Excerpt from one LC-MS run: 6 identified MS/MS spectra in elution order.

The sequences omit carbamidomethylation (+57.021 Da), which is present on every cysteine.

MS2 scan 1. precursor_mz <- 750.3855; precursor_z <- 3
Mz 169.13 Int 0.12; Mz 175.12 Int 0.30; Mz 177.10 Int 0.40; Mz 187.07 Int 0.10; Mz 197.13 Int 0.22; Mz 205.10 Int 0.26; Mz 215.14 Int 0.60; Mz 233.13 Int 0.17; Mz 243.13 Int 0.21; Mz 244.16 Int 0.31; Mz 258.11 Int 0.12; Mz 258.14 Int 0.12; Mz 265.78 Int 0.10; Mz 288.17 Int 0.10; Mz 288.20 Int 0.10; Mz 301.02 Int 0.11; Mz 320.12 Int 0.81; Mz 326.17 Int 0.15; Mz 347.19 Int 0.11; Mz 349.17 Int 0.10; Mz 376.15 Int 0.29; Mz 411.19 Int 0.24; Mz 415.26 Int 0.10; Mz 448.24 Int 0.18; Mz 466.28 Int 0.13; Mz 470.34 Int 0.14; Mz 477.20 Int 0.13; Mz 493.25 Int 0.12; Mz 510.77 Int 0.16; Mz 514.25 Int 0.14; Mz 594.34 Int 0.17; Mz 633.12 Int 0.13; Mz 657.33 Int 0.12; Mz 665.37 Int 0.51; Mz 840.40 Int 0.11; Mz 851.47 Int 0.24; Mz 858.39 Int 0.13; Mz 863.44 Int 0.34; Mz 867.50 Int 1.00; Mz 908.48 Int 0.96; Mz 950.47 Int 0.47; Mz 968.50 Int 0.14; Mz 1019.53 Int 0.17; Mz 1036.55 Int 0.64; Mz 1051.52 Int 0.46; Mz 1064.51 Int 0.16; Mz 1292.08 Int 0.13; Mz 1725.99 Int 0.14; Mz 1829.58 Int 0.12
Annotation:
mz,ion
175.12,y1
215.14,a2
243.13,b2
258.11,internal ADA
258.14,internal SVA
411.19,b4-H2O
466.28,y3
594.34,y4
665.37,y5
851.47,y7
968.50,y18^2
1019.53,y9-NH3
1036.55,y9
First choice: ELADAKQEGASLQGSVAQYKR (90%)
Theoretical neutral mass: 2248.1448 Da; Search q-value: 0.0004; Organism: Nitrospira moscoviensis; Measured neutral mass: 2248.135 Da
Probable second peptide in the scan: GFDMTSGSATVTAEK (2+), giving b2 205.10, b3 320.12, y3 347.19, y4 448.24, y9 863.44, y10 950.47, y11 1051.52

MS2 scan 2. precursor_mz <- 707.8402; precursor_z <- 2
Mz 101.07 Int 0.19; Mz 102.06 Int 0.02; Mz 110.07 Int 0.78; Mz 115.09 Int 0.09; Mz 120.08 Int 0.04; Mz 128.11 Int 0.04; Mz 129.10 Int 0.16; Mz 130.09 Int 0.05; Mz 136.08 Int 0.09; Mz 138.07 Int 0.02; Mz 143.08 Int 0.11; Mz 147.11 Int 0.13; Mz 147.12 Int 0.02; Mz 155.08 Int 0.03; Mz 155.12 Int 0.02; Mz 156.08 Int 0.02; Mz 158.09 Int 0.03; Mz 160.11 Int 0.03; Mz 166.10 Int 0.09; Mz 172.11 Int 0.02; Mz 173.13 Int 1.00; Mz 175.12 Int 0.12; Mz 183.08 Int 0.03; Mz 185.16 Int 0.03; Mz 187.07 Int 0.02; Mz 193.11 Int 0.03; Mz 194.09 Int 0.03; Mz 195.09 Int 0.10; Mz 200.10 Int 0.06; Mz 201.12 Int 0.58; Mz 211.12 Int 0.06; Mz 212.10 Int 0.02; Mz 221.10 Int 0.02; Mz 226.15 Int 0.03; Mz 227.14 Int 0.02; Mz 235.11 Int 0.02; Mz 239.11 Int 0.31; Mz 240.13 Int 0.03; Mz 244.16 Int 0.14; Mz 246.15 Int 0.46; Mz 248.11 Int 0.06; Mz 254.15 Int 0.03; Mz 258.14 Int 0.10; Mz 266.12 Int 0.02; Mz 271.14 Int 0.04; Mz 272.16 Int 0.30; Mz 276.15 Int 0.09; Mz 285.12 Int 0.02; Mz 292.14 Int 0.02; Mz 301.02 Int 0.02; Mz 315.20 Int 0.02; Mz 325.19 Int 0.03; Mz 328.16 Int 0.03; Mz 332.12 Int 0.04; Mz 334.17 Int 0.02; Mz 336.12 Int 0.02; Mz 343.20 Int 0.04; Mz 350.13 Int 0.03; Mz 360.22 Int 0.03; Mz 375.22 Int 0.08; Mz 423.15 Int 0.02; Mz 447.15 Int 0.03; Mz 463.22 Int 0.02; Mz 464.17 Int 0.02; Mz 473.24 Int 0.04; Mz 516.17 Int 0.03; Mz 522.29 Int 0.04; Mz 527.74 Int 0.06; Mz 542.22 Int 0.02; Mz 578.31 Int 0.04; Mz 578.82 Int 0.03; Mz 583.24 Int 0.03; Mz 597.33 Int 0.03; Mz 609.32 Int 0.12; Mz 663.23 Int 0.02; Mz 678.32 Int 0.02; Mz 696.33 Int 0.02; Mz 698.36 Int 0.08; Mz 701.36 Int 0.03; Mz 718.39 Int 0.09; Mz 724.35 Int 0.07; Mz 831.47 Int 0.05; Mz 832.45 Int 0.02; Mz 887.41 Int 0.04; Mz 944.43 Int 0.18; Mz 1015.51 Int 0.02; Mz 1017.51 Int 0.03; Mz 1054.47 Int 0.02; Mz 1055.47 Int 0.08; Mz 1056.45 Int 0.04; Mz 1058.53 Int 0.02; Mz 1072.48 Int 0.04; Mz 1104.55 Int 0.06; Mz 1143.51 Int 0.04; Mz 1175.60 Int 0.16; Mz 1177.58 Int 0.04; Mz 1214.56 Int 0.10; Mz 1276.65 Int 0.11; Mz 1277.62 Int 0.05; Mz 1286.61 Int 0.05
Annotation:
mz,ion
101.07,immonium Q
102.06,immonium E
115.09,internal AA-CO
120.08,immonium F
129.10,y1-H2O
130.09,y1-NH3
136.08,immonium Y
143.08,internal AA
147.11,y1
172.11,internal AQ-CO
173.13,a2
200.10,internal AQ
201.12,b2
235.11,internal SF
244.16,a3
254.15,b3-H2O
258.14,y2-H2O
271.14,internal AAQ
272.16,b3
276.15,y2
315.20,a4
325.19,b4-H2O
328.16,internal AAQG
332.12,internal DSF-H2O
334.17,internal SFV
336.12,internal GYD
343.20,b4
350.13,internal DSF
375.22,y3
423.15,internal GYDS
463.22,internal SFVE
464.17,internal QGYD
522.29,y4
527.74,y9-H2O^2
609.32,y5
724.35,y6
887.41,y7
944.43,y8
1054.47,y9-H2O
1055.47,y9-NH3
1072.48,y9
1214.56,y11
First choice: TVAAQGYDSFVEK (99%)
Theoretical neutral mass: 1413.6776 Da; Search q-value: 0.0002; Organism: Nitrospira moscoviensis; Measured neutral mass: 1413.666 Da
Probable second peptide in the scan: HTASGELPLFDAR (2+), giving y1 175.12, b2 239.11, y2 246.15, b6 583.24, b7 696.33, y6 718.39, y7 831.47, y11 1175.60, y12 1276.65

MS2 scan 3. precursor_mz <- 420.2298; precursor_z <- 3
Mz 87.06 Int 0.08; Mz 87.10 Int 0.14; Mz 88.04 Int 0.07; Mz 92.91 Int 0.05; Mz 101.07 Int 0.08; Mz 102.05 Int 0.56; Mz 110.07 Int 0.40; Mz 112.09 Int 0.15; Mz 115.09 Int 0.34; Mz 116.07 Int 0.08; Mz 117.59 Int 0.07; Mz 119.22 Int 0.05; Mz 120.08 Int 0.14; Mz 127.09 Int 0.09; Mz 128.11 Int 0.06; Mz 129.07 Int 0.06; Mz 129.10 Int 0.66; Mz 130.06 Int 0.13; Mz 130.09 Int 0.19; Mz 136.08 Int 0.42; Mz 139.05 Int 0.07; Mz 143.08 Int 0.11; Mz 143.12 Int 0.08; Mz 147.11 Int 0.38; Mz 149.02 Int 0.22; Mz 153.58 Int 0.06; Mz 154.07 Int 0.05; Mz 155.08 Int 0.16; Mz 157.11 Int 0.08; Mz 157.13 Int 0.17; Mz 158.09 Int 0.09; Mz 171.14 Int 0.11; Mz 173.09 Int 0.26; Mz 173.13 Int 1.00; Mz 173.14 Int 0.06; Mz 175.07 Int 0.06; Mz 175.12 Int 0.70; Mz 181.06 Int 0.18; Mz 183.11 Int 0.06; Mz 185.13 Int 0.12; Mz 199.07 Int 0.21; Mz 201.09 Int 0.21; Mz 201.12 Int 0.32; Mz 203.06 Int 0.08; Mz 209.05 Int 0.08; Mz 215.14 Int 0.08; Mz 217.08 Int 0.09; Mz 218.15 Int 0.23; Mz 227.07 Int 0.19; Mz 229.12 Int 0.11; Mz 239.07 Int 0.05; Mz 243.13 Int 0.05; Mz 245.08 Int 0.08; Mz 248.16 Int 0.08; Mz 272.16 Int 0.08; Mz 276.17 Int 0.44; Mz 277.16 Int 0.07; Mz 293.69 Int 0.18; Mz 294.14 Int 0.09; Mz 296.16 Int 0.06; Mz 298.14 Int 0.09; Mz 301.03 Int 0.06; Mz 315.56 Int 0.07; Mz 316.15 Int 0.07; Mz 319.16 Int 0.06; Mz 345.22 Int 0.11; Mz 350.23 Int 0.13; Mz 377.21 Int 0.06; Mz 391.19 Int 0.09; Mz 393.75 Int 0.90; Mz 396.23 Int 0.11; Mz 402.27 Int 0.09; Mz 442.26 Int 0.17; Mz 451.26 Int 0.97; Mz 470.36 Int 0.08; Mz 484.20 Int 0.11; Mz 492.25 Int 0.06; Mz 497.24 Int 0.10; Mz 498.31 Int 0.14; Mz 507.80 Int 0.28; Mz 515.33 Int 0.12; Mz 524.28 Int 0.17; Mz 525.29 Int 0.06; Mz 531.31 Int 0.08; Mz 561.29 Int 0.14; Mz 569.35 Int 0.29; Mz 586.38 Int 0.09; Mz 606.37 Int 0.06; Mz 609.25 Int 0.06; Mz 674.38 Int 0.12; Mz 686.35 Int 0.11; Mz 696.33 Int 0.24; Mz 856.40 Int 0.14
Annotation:
mz,ion
88.04,immonium D
102.05,a1
112.09,immonium R-NH3
157.11,y1-H2O
158.09,y1-NH3
175.12,y1
217.08,a2
227.07,b2-H2O
245.08,b2
272.16,internal SLA
293.69,y5^2
298.14,internal LDS-H2O
316.15,internal LDS
350.23,y6^2
393.75,y7^2
442.26,y8-H2O^2
451.26,y8^2
498.31,y4-NH3
507.80,y9^2
515.33,y4
569.35,y5-NH3
586.38,y5
First choice: EDLDSLAAIRR (99%)
Theoretical neutral mass: 1257.6677 Da; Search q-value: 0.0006; Organism: Nitrospira moscoviensis; Measured neutral mass: 1257.668 Da

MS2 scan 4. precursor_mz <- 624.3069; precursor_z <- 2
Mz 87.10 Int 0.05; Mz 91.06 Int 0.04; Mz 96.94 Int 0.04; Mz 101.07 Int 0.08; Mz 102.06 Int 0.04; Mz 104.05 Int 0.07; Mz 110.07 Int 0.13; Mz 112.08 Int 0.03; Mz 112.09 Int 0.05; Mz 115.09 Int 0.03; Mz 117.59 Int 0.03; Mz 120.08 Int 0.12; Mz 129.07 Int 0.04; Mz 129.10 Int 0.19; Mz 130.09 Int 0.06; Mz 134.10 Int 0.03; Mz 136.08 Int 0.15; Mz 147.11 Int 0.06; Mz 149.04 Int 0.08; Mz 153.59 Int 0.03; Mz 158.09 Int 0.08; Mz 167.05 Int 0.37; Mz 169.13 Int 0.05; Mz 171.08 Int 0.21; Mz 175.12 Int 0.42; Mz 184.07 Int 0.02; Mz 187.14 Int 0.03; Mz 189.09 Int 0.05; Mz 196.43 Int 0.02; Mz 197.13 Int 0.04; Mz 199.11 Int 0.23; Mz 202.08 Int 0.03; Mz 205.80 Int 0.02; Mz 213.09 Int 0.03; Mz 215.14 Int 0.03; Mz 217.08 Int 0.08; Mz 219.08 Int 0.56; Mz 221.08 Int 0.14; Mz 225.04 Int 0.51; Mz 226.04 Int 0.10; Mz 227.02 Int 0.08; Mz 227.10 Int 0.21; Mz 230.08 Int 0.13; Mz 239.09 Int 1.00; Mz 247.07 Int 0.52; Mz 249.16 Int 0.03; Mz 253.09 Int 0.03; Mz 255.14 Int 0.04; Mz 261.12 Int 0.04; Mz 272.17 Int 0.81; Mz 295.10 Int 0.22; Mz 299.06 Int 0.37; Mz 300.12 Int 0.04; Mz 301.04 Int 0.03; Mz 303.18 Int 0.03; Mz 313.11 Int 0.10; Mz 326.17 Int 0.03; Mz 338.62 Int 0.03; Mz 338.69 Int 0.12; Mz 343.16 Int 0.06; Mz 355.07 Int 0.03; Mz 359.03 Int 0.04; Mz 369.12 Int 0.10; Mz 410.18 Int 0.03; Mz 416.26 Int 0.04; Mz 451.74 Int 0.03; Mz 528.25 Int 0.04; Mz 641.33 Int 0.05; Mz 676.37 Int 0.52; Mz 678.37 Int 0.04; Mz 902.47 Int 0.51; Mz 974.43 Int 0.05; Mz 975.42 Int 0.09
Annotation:
mz,ion
101.07,immonium Q
102.06,immonium E
104.05,immonium M
112.09,immonium R-NH3
136.08,immonium Y
158.09,y1-NH3
175.12,y1
219.08,a2
247.07,b2
303.18,y2
338.69,y5^2
416.26,y3
451.74,y7^2
676.37,y5
902.47,y7
First choice: DMVPEPYIQR (99%)
Theoretical neutral mass: 1246.6016 Da; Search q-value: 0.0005; Organism: Nitrospira moscoviensis; Measured neutral mass: 1246.599 Da

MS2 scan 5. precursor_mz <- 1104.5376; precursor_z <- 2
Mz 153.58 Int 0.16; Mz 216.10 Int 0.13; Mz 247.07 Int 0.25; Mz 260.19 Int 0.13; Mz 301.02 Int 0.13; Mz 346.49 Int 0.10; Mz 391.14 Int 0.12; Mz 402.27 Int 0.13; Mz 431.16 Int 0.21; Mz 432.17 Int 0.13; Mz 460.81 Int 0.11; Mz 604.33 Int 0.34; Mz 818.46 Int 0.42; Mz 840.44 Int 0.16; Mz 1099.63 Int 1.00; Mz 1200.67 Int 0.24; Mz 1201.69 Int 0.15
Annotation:
mz,ion
216.10,internal TN
247.07,b2
260.19,y2
402.27,y4
431.16,b4-H2O
432.17,internal DTTN
604.33,y6
818.46,y8
1099.63,y11
1200.67,y12
First choice: MDTTNTDTQTPAITLSDAALK (90%)
Theoretical neutral mass: 2207.0627 Da; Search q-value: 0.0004; Organism: Nitrospira moscoviensis; Measured neutral mass: 2207.061 Da

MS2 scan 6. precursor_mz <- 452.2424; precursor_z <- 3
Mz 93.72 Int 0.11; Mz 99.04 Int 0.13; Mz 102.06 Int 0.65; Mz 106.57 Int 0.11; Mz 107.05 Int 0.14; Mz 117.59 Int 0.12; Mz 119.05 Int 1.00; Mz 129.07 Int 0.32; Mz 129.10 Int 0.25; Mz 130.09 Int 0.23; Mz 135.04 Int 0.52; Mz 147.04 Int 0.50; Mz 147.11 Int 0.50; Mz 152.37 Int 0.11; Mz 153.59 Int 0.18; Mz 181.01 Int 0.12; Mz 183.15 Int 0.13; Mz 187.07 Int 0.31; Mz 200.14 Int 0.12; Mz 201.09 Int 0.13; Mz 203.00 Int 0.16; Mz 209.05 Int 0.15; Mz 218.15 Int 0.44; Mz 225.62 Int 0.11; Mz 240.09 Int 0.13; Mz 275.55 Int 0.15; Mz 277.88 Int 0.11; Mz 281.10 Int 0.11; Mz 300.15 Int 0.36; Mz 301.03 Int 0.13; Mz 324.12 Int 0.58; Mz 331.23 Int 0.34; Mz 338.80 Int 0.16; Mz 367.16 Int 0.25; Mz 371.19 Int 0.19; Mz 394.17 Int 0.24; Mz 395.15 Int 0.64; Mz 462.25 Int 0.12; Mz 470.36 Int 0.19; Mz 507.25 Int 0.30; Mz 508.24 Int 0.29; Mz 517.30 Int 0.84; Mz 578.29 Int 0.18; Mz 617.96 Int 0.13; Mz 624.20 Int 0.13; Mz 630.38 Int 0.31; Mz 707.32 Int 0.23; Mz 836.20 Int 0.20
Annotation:
mz,ion
102.06,immonium E
129.10,y1-H2O
130.09,y1-NH3
147.11,y1
200.14,y2-H2O
218.15,y2
300.15,internal DAL
324.12,b3-NH3
331.23,y3
371.19,internal DALA
394.17,b4-H2O
395.15,b4-NH3
507.25,b5-H2O
508.24,b5-NH3
517.30,y5
578.29,b6-H2O
630.38,y6
First choice: QPDALAELGELAK (90%)
Theoretical neutral mass: 1353.7140 Da; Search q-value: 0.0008; Organism: Nitrospira moscoviensis; Measured neutral mass: 1353.705 Da

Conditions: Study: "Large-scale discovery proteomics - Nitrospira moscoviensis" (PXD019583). The sample under study is from Nitrospira moscoviensis. Experimental condition: run type: fraction series; strain: M-1; genome: NZ_CP011801.1; material: cells; medium: NOB mineral salts medium with nitrite; setting: membrane bioreactor, steady state; extract: soluble protein fraction, high pH reversed-phase fractionated; fraction: high pH fraction 3. The protease here was trypsin. Instrument for these spectra: Q Exactive.